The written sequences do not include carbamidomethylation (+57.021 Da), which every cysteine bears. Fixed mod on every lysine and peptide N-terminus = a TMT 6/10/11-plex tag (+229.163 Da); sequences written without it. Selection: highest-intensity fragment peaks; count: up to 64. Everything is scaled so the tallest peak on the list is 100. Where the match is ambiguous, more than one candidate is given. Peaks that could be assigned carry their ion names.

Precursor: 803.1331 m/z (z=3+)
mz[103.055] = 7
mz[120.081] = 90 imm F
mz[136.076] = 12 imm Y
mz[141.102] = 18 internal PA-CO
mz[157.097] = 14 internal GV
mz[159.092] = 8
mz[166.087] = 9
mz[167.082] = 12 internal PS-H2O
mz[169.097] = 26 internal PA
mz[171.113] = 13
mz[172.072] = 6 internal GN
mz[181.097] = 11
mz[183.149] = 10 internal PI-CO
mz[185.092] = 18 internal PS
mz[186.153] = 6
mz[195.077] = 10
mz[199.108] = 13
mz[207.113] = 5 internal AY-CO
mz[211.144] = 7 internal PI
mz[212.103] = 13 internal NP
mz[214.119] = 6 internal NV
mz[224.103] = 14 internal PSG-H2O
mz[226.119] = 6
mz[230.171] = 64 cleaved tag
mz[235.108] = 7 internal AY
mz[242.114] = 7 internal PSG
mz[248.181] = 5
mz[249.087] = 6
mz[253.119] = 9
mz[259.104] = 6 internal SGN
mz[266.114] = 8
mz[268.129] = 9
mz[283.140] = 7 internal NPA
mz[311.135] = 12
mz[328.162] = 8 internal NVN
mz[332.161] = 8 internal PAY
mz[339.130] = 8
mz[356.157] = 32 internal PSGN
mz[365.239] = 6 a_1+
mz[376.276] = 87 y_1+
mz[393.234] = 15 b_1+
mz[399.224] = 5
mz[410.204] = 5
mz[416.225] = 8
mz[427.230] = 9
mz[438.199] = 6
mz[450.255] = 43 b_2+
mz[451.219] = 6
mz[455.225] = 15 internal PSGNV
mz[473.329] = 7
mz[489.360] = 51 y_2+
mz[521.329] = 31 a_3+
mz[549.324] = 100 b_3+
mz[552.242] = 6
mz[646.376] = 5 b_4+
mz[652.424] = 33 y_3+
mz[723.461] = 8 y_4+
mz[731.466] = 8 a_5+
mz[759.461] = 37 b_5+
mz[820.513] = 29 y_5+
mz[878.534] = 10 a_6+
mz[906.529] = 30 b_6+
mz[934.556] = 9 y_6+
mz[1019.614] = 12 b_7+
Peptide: YGVPIFLPSGNVNPAYLK
Probability: 0.99
Elemental formula: C110[13C]8H181N23[15N]2O28
Calculated monoisotopic mass: 2406.3717 Da
Mass error: +2.4 ppm
Bond coverage: 13 of 17
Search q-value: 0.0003

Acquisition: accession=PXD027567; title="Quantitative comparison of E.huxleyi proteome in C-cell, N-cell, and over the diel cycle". The analysed material came from Emiliania huxleyi. The digest was prepared with trypsin. Fragmentation: HCD; instrument: Q Exactive HF.